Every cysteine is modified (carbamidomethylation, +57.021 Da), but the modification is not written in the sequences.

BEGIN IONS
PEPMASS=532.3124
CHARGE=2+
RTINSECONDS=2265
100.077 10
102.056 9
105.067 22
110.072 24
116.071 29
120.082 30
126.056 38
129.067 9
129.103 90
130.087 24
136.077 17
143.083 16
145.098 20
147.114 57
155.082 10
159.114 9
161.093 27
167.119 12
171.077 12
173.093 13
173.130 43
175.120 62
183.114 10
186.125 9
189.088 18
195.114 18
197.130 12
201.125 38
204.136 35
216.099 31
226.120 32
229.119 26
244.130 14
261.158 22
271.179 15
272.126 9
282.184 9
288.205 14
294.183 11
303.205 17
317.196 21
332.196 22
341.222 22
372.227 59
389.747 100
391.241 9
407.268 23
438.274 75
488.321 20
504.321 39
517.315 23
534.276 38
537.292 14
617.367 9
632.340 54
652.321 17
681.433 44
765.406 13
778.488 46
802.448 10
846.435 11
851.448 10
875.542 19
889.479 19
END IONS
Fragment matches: 129.103 -> y1-H2O, 130.087 -> y1-NH3, 147.114 -> y1, 161.093 -> a2, 171.077 -> b2-H2O, 189.088 -> b2, 294.183 -> int. PPV, 341.222 -> y6^2, 372.227 -> y3, 389.747 -> y7^2, 407.268 -> int. PPVI, 438.274 -> y8^2, 504.321 -> int. PPPVI, 681.433 -> y6, 778.488 -> y7, 875.542 -> y8
Peptide: STPPPVIPQK
Certainty: 0.99
Mods: none | Molecular formula: C49H82N12O14 | Calculated mass: 1062.6073 Da | Intensity explained: 41% | Bonds covered: 5 of 9 | Protein: Cox15p (COX15, A0A1D8PPE8) | Taxon: Candida albicans

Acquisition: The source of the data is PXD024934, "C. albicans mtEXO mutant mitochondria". The material is from Candida albicans. enzyme=trypsin. Instrument: LTQ Orbitrap Elite, HCD.